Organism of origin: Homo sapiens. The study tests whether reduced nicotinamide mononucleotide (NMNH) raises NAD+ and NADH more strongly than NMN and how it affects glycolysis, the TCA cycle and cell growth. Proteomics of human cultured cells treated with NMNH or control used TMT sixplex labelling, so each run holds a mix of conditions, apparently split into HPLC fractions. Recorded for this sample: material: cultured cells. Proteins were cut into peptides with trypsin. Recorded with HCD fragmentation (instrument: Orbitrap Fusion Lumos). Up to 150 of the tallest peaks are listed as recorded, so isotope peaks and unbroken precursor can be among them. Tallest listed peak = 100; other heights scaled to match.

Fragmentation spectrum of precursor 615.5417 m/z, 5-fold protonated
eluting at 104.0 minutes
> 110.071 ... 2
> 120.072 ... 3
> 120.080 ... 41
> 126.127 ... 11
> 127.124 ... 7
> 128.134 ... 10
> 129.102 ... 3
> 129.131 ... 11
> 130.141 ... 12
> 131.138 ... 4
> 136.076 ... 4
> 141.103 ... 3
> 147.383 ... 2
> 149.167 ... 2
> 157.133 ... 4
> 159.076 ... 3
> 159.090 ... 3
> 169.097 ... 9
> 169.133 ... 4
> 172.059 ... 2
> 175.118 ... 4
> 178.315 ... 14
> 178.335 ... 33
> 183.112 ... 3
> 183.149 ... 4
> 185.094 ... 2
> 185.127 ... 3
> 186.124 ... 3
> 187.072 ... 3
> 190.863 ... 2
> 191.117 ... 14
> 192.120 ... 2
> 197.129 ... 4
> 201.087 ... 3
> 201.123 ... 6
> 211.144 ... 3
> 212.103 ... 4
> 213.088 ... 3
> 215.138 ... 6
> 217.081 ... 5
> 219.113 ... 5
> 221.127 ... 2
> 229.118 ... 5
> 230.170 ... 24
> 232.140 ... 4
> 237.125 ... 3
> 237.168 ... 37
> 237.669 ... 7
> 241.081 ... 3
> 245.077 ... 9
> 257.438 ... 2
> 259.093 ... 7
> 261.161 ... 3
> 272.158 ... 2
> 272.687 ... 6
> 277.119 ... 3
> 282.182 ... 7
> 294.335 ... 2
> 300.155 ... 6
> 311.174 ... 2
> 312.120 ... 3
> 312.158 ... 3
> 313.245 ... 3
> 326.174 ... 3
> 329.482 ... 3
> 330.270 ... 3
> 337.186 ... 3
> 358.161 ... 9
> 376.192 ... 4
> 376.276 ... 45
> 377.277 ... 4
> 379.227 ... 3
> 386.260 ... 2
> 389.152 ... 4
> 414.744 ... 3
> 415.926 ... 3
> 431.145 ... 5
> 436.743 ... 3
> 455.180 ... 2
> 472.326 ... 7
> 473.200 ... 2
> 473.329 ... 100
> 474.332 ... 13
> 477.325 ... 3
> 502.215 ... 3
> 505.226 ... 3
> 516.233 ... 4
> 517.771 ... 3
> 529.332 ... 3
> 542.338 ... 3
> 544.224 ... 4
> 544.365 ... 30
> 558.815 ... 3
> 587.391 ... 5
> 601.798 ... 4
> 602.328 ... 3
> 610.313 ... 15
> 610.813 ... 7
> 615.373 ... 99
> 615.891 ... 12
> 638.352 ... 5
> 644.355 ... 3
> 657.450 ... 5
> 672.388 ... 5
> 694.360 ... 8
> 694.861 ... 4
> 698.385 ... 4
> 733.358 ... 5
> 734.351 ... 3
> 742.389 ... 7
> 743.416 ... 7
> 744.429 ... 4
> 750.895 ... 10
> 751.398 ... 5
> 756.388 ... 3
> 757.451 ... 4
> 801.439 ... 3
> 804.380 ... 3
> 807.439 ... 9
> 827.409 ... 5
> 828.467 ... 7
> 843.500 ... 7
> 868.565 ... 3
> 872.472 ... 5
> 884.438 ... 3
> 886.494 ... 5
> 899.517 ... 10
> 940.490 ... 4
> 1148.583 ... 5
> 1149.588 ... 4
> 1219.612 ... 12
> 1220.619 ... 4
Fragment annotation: 473.329: y2 | 376.276: y1 | 120.080: imm F | 237.168: y2++ | 544.365: y3 | 230.170: whole tag | 610.313: b9++ | 191.117: a2 | 474.332: y2 isotope | 130.141: reporter | 1219.612: b9 | 129.131: reporter | 126.127: reporter | 128.134: reporter | 750.895: b12++ | 807.439: b13++ | 358.161: int. IDE | 245.077: int. DE | 169.097: int. AP | 694.360: b11++ | 237.669: y2++ isotope | 610.813: b9++ isotope | 259.093: int. EE | 282.182: int. PAI | 742.389: b12-NH3++ | 127.124: reporter | 201.123: int. ID-CO | 300.155: int. LDA | 272.687: y3++ | 229.118: int. ID | 219.113: b2 | 1148.583: b8 | 672.388: int. AEK[TMT6plex]N | 657.450: y4 | 751.398: b12++ isotope | 217.081: int. DE-CO | 131.138: reporter | 377.277: y1 isotope | 694.861: b11++ isotope | 157.133: int. AI-CO | 601.798: b9-NH3++ | 1149.588: b8 isotope | 1220.619: b9 isotope | 141.103: int. AP-CO | 201.087: int. EA | 277.119: int. FE | 517.771: b7++ | 241.081: int. EE-H2O | 505.226: int. FIDE | 185.127: int. AI | 187.072: int. DA | 542.338: int. PAIIF | 261.161: int. IF | 159.076: int. DA-CO | 192.120: a2 isotope
Shortlist:
  AFEEAEK[TMT6plex]NAPAIIFIDELDAIAPK[TMT6plex] (99%)
Modified residues: a TMT 6/10/11-plex tag on K7 and a TMT 6/10/11-plex tag on K24
Formula: C136[13C]8H227N29[15N]2O42
Precursor error: -2.2 ppm
Cleavages seen: 11 of 23
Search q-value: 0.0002
Observed mass: 3072.672 Da
Residues the ladder does not order: A1-F2, E3-K7, P10-A11, F14-A20